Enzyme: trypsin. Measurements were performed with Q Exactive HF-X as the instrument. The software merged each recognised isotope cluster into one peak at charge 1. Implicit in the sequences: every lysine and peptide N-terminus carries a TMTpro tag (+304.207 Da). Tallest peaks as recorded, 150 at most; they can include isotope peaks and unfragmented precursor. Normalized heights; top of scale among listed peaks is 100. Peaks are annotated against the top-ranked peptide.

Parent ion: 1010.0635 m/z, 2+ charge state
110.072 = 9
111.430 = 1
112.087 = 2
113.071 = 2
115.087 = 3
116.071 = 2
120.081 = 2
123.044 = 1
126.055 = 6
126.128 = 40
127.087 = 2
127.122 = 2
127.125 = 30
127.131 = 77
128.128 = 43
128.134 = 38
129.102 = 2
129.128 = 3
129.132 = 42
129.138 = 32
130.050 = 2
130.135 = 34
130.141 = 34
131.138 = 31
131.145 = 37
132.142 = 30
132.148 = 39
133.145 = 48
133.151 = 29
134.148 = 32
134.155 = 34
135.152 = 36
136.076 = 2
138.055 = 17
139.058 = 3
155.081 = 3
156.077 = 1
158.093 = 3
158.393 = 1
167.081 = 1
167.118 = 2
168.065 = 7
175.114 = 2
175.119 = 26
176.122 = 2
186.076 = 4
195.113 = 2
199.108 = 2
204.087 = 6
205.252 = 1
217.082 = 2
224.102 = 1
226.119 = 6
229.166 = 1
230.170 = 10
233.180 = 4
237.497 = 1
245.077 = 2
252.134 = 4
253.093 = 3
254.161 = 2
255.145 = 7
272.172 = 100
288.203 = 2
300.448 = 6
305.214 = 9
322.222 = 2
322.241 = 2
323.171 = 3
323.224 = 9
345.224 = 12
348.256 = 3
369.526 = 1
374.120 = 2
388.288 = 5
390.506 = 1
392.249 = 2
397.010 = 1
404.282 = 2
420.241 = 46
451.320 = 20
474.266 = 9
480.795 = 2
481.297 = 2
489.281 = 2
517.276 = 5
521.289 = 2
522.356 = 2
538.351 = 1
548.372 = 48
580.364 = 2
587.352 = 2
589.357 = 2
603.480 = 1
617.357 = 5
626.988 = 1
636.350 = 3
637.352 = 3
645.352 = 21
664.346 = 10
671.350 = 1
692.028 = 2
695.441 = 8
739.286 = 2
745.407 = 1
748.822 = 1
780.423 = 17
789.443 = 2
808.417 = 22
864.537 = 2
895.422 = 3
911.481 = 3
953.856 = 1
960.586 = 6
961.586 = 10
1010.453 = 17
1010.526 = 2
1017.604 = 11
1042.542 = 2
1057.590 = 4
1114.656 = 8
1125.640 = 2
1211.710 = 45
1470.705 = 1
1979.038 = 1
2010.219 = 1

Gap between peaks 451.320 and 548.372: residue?
Peak-to-peak difference 97.052; matches proline (P), residue mass 97.053.

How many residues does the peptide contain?
Residues: 13.

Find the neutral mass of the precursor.
Computed: 2018.112 Da. Method: (m/z − 1.00728) × 2.

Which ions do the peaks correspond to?
127.131 tag reporter, 548.372 y2+, 133.145 tag reporter, 420.241 b1+, 1211.710 y9+, 128.128 tag reporter, 129.132 tag reporter, 126.128 tag reporter, 132.148 tag reporter, 128.134 tag reporter, 131.145 tag reporter, 135.152 tag reporter, 130.141 tag reporter, 134.155 tag reporter, 130.135 tag reporter, 129.138 tag reporter, 134.148 tag reporter, 131.138 tag reporter, 127.125 tag reporter, 132.142 tag reporter, 133.151 tag reporter, 808.417 b4+, 645.352 b3+, 451.320 y1+, 780.423 a4+, 1017.604 y7+, 305.214 cleaved tag, 1114.656 y8+, 695.441 y3+, 960.586 y6+, 517.276 internal PPGPPA, 617.357 a3+, 252.134 internal PPG, 323.171 internal GPPA, 129.128 tag reporter, 127.122 tag reporter, 481.297 y6++ isotope, 120.081 immonium F, 480.795 y6++, 136.076 immonium Y, 392.249 a1+

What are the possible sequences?
DPQYPPGPPAFPK [0.99]

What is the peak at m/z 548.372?
m/z 548.372, ion y2+, the last 2 residues (PK), charge 1+.

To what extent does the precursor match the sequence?
The mass error is +0.1 ppm, as the calculated m/z is 1010.0634.

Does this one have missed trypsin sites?
No missed cleavages.

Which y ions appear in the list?
y1, y2, y3, y6, y7, y8 and y9.